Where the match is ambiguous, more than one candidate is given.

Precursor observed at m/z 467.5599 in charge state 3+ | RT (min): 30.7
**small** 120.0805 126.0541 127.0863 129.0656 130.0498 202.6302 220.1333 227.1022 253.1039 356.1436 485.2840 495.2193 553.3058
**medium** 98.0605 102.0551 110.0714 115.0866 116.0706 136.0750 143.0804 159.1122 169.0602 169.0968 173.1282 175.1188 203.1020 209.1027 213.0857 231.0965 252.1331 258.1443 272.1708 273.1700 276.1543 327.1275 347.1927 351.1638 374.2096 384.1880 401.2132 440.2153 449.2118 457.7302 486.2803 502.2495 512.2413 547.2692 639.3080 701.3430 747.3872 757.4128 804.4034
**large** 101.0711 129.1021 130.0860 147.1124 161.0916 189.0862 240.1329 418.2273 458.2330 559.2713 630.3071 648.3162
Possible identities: {"TSPATNQAAGPEEK": 0.99}
Molecular formula: C57H93N17O24; Precursor mass error: -0.0 ppm; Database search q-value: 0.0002; Source protein: Purkinje cell protein 4-like protein 1 (PCP4L1, H9FYP4); Position in protein: 8-21; Species: Macaca mulatta; Neutral mass: 1399.658 Da; Residues whose order the peaks leave open: T1-S2, P3-Q7
Labelled peaks: 147.1124 y1 | 276.1543 y2 | 203.1020 y3^2 | 502.2495 y4 | 559.2713 y5 | 630.3071 y6 | 701.3430 y7 | 189.0862 b2 | 129.1021 y1-H2O | 130.0860 y1-NH3 | 440.2153 b5-H2O | 161.0916 a2 | 258.1443 a3 | 356.1436 int PEE | 384.1880 int PATN | 512.2413 int PATNQ | 101.0711 imm(Q) | 102.0551 imm(E)

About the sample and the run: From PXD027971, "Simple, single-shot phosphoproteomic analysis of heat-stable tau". Species listed for the study: Macaca mulatta and Rattus norvegicus. The sample: material: dorsolateral prefrontal cortex; time: 7 years of age; age group: young; extract: heat-stable fraction, total lysate (unenriched). The digest was prepared with trypsin. The spectra were recorded on Q Exactive.